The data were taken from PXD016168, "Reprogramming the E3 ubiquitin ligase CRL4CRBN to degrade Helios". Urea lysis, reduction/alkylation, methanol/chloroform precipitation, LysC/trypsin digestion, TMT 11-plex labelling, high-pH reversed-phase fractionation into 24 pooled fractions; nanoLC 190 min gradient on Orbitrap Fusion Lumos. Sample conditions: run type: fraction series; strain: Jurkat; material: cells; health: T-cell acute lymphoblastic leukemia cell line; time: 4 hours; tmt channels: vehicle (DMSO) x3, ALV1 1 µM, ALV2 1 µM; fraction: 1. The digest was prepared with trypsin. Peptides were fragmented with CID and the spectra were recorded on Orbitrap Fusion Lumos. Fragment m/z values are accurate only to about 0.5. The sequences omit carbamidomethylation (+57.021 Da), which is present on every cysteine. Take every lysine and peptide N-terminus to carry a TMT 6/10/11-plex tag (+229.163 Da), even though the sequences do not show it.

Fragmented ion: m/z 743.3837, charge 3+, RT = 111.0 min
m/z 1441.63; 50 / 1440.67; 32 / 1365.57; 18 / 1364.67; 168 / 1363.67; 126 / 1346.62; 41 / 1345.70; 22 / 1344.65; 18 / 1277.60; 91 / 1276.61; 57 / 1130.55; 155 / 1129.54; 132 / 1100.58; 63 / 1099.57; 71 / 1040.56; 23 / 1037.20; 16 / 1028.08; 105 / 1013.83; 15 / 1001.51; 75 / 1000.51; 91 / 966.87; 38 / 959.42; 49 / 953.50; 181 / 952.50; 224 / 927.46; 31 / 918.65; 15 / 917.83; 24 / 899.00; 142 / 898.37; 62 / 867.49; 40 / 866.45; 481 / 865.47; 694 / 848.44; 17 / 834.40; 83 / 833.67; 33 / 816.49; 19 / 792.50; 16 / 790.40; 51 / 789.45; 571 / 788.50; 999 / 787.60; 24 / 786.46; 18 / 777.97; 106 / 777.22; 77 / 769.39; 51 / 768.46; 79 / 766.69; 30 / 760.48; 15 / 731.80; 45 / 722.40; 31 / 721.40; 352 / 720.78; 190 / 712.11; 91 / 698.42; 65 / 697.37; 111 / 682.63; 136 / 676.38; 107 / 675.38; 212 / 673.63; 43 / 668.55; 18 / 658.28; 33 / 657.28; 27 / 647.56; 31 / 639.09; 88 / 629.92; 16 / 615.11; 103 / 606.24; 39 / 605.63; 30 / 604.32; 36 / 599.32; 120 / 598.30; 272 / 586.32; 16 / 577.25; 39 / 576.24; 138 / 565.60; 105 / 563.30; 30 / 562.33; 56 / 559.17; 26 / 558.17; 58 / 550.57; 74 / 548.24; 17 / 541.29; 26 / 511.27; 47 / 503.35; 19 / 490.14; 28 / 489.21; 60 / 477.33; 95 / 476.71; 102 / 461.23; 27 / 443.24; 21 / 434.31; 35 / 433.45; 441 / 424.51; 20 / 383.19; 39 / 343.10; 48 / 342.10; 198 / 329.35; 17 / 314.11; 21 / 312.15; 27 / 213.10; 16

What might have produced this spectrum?
1. CLTALPDEFSPAVSQAHR [0.99]

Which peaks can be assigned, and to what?
312.15 (y2); 383.19 (y3); 433.45 (y8²⁺); 476.71 (y9²⁺); 511.27 (y4); 541.29 (y10-H2O²⁺); 576.24 (a3 or y16³⁺); 598.30 (y5); 599.32 (y5+i); 604.32 (b3); 615.11 (y11²⁺); 639.09 (b9²⁺); 657.28 (b4-H2O); 675.38 (b4); 676.38 (b4+i); 682.63 (b10²⁺); 697.37 (y6); 698.42 (y6+i); 720.78 (y13²⁺); 768.46 (y7); 788.50 (b5); 789.45 (b5+i); 865.47 (y8); 866.45 (y8+i); 952.50 (y9); 1000.51 (b7); 1099.57 (y10); 1129.54 (b8); 1276.61 (b9); 1345.70 (b10-H2O); 1363.67 (b10); 1440.67 (y13)

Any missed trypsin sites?
Zero.

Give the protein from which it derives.
E3 ubiquitin-protein ligase RNF213 (RNF213, Q63HN8), residues 4035 to 4052.

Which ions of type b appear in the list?
b3, b4, b5, b7, b8, b9 and b10.